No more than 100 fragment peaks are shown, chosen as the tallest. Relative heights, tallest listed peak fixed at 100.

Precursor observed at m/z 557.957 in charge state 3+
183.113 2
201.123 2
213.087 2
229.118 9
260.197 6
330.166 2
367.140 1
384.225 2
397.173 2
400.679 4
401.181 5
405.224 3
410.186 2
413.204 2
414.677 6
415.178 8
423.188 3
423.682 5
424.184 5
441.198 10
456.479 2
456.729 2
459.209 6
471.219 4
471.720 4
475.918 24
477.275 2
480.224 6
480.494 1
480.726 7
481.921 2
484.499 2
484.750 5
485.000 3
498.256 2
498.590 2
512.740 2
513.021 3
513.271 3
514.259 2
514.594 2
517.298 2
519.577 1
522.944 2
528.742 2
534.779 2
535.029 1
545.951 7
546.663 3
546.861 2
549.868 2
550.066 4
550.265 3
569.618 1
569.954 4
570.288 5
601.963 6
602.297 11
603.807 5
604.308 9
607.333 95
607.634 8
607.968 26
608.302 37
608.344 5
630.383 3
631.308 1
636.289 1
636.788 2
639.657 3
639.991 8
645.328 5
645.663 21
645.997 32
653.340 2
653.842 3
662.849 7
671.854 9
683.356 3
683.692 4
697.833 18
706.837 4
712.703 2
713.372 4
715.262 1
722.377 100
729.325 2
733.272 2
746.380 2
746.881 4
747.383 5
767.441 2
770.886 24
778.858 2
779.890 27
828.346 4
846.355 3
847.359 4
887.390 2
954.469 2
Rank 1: IDTEPYSVHLAGELK (99%)
Modified residues: none; Monoisotopic mass: 1670.8516 Da; Explained intensity: 46%; Stretches of unproven order: P5-Y6, S7-V8, A11-E13, L14-K15
Fragment assignments:
m/z 722.377: y13 2+
m/z 607.333: y11 2+
m/z 779.890: y14 2+
m/z 770.886: y14-H2O 2+
m/z 697.833: b13-H2O 2+
m/z 441.198: b4-H2O
m/z 229.118: b2
m/z 671.854: y12 2+
m/z 662.849: y12-H2O 2+
m/z 260.197: y2
m/z 459.209: b4
m/z 713.372: y13-H2O 2+
m/z 706.837: b13 2+
m/z 630.383: y6
m/z 330.166: b3
m/z 481.921: y13 3+
m/z 767.441: y7
m/z 477.275: y9 2+
m/z 201.123: a2
m/z 517.298: y5
m/z 384.225: y7 2+
m/z 512.740: b9-H2O 2+

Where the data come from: The biological source of the sample is Staphylococcus aureus. The proteins had been digested by trypsin. Tandem mass spectra were obtained on LTQ Orbitrap by means of CID fragmentation.